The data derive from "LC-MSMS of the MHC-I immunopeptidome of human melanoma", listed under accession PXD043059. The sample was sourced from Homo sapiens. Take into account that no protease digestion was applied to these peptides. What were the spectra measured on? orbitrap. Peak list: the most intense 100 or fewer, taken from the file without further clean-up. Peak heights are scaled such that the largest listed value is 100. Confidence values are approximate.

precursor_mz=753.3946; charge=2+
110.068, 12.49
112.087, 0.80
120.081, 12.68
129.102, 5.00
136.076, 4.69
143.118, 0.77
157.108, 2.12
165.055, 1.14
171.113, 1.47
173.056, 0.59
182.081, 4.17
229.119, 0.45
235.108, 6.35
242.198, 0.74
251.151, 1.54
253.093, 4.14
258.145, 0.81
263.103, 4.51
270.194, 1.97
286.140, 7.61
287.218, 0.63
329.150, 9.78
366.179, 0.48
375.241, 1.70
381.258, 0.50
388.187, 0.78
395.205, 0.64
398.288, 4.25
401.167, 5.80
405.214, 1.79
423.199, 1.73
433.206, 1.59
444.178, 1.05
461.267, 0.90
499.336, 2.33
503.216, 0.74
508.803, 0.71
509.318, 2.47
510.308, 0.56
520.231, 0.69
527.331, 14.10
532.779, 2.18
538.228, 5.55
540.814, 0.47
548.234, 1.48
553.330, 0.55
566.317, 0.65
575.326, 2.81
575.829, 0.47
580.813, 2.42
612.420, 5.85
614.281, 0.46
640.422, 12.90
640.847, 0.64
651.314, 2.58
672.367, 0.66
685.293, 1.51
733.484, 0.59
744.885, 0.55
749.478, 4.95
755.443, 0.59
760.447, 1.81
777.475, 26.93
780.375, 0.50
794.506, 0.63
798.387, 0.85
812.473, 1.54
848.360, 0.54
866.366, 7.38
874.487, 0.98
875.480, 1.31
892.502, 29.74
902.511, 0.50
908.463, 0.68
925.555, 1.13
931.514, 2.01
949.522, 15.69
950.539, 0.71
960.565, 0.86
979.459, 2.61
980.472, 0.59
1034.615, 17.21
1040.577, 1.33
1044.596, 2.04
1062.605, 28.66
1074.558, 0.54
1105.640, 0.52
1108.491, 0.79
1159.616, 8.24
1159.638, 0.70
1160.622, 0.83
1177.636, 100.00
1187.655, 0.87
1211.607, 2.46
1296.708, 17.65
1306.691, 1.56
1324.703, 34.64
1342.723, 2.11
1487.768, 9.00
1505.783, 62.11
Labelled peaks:
182.081 y1 +Y
329.150 y2 +F
444.178 y3 +D
614.281 y5 +GL
866.366 y7 +HD
979.459 y8 +I
1108.491 y9 +E
270.194 b2 +RI
398.288 b3 +K
527.331 b4 +E
640.422 b5 +I
777.475 b6 +H
892.502 b7 +D
949.522 b8 +G
1062.605 b9 +L
1177.636 b10 +D
1324.703 b11 +F
848.360 y7-H2O
381.258 b3-NH3
509.318 b4-H2O
510.308 b4-NH3
760.447 b6-NH3
874.487 b7-H2O
875.480 b7-NH3
931.514 b8-H2O
1044.596 b9-H2O
1159.616 b10-H2O
580.813 b10-NH3++
1306.691 b11-H2O
242.198 a2
499.336 a4
612.420 a5
749.478 a6
1034.615 a9
1296.708 a11
744.885 parent-NH3++
1505.783 parent
143.118 internal GL-CO
171.113 internal GL
173.056 internal DG
229.119 internal LD
235.108 internal DF-CO
251.151 internal IH
253.093 internal HD
258.145 internal KE
263.103 internal DF
286.140 internal DGL
366.179 internal IHD
401.167 internal DGLD
423.199 internal IHDG
433.206 internal GLDF
112.087 imm. R-NH3
120.081 imm. F
136.076 imm. Y
1160.622 b10-H2O 13C
Interpretation: RIKEIHDGLDFY (99%)
Modified residues: none
Chemical formula: C69H104N18O20
Theoretical neutral mass: 1504.7674 Da
Mass error: +4.8 ppm
Bonds covered: 10 of 11
Organism: Homo sapiens
Precursor neutral mass: 1504.775 Da